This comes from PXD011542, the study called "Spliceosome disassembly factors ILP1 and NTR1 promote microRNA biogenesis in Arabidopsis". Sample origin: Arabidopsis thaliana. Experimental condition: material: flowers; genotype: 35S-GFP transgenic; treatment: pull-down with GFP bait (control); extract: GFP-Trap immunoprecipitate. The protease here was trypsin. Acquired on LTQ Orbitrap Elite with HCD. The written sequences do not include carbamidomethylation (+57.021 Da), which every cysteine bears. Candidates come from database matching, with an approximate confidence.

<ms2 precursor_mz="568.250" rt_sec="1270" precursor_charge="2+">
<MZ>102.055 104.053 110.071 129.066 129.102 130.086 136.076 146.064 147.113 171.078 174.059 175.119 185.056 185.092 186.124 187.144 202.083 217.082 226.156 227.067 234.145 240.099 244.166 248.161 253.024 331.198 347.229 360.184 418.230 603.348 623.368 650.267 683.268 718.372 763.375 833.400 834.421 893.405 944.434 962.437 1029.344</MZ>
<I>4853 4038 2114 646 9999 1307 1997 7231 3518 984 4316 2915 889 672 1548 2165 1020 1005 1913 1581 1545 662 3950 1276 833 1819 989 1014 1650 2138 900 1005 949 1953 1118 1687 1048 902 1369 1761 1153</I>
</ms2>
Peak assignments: [(147.113, "y1"), (244.166, "y2"), (331.198, "y3"), (418.230, "y4"), (603.348, "y6"), (718.372, "y7"), (833.400, "y8"), (962.437, "y9"), (174.059, "b1"), (129.102, "y1-H2O"), (130.086, "y1-NH3"), (226.156, "y2-H2O"), (944.434, "y9-H2O"), (146.064, "a1"), (185.092, "internal SP"), (186.124, "internal GK"), (102.055, "immonium E"), (104.053, "immonium M")]
Rank 1: (ac)-MEDDGKSSPK
Confidence: 99%
Lower-ranked matches: none in contention
Modified residues: acetylation on the N-terminus
Molecular formula: C45H74N12O20S
Calculated monoisotopic mass: 1134.4863 Da
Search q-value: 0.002
Neutral mass: 1134.485 Da
Order not shown by the fragments: G5-K6